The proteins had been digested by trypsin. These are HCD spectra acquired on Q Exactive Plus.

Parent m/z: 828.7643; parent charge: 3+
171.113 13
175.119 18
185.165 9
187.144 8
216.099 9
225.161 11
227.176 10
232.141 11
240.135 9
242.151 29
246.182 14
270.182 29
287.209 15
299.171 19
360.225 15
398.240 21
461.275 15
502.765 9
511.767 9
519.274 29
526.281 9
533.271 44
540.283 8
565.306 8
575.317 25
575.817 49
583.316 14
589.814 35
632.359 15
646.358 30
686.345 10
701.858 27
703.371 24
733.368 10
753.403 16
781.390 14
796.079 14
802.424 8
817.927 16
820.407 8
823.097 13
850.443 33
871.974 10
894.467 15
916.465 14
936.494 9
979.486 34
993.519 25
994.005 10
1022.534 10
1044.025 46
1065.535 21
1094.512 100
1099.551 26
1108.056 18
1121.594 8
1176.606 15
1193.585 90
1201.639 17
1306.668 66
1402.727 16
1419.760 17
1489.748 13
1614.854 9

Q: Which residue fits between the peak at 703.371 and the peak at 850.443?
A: The gap equals 147.072 and corresponds to phenylalanine (F), which has a residue mass of 147.068.

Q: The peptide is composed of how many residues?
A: The peptide has 22 residues.

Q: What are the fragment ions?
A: 246.182 (y2 +VK) | 360.225 (y3 +N) | 461.275 (y4 +T) | 575.317 (y5 +N) | 703.371 (y6 +Q) | 850.443 (y7 +F) | 979.486 (y8 +E) | 1094.512 (y9 +D) | 1193.585 (y10 +V) | 1306.668 (y11 +L) | 1419.760 (y12 +I) | 1044.025 (y18(2+)) | 1108.056 (y19(2+) +Q) | 270.182 (b3 +VGI) | 398.240 (b4 +Q) | 1065.535 (b10) | 533.271 (b10(2+)) | 589.814 (b11(2+) +I) | 646.358 (b12(2+) +L) | 753.403 (b14(2+) +VD) | 817.927 (b15(2+) +E) | 686.345 (y6-17) | 1402.727 (y12-17) | 1099.551 (y19-17(2+)) | 171.113 (internal GI) | 216.099 (internal NT) | 227.176 (internal IL) | 242.151 (internal IQ) | 299.171 (internal GIQ)

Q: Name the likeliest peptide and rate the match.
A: VGIQTDEKGHILVDEFQNTNVK
Estimated probability: 99%